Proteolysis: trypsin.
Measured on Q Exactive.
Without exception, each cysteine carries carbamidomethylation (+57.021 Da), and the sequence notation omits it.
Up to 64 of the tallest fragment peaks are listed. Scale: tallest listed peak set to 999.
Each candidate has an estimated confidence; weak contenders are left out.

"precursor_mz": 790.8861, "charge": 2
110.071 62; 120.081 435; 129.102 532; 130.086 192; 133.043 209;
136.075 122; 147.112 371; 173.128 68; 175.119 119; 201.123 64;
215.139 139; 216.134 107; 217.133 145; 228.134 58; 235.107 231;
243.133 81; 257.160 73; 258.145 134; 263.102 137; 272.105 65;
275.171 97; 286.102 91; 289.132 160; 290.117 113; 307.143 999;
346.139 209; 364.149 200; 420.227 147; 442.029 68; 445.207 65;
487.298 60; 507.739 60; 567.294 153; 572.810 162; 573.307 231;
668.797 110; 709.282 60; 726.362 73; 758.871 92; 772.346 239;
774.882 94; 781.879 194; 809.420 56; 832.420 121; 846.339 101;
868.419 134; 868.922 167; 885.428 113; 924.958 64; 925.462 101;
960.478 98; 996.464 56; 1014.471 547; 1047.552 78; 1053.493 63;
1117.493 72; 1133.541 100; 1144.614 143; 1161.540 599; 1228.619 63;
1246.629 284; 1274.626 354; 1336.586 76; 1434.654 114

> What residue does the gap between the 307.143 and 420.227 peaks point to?
The interval measures 113.084 and matches leucine or isoleucine (L/I), residue mass 113.084.

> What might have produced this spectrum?
1) EIEREDIEFICK	0.99

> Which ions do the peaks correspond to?
y1: 147.112
y2: 307.143
y3: 420.227
y4: 567.294
y6: 809.420
y8: 1053.493
y11 2+: 726.362
b2: 243.133
b6: 772.346
b7: 885.428
b8: 1014.471
b8 2+: 507.739
b9: 1161.540
b10: 1274.626
b11: 1434.654
y1-H2O: 129.102
y1-NH3: 130.086
y2-H2O: 289.132
y2-NH3: 290.117
b8-H2O: 996.464
a2: 215.139
a9: 1133.541
a10: 1246.629
prec-H2O 2+: 781.879
imm(F): 120.081
imm(C(cam)): 133.043

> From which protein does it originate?
T-complex protein 1 subunit delta (CCT4, A0A671TEU4), residues 329 to 340.

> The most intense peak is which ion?
Ion y2 is the peak at m/z 307.143: the last 2 residues (CK), charge 1+.

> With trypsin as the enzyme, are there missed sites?
1, after R4.